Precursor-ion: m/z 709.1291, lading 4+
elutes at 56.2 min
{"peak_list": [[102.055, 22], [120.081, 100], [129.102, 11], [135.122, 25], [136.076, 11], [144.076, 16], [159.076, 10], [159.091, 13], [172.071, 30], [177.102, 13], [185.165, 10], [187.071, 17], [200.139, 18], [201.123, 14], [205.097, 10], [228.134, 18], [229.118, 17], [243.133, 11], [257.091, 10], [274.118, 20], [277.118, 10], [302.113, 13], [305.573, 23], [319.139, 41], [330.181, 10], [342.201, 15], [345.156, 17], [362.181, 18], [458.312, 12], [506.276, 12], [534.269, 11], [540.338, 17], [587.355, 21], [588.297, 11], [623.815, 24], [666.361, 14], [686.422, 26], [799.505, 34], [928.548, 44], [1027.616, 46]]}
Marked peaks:
- imm(F), 120.081
- y9, 1027.616
- y8, 928.548
- b3, 319.139
- y7, 799.505
- b2, 172.071
- y6, 686.422
- y1-H2O, 135.122
- imm(E), 102.055
- y5, 587.355
- int EV, 229.118
- int GE, 187.071
- a2, 144.076
- int IVE, 342.201
- y24 4+, 666.361
- int SL, 201.123
- b3-NH3, 302.113
- int GF-CO, 177.102
- y4, 458.312
- int EL, 243.133
- int FE, 277.118
- int GF, 205.097
- int AS, 159.076
ID: NGFEPASLK(+6.02)EEVGEEAIVELVENGK(+6.02)K(+6.02)
How sure: fairly confident, 90%
Mods: a heavy SILAC label on K9, a heavy SILAC label on K25 and a heavy SILAC label on K26
Chemical formula: C105[13C]18H199N31O44
Theoretical neutral mass: 2832.4891 Da
Cleavages seen: 8 of 25
Protein: Myosin-9 (Myh9, Q8VDD5)
Position in protein: 39-64
Residues whose order the peaks leave open: N1-G2, E4-I17, N23-K26

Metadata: The sample originates from Mus musculus. Sample details: treatment: pulsed SILAC heavy lysine diet. The digesting enzyme was trypsin. The method of fragmentation was HCD.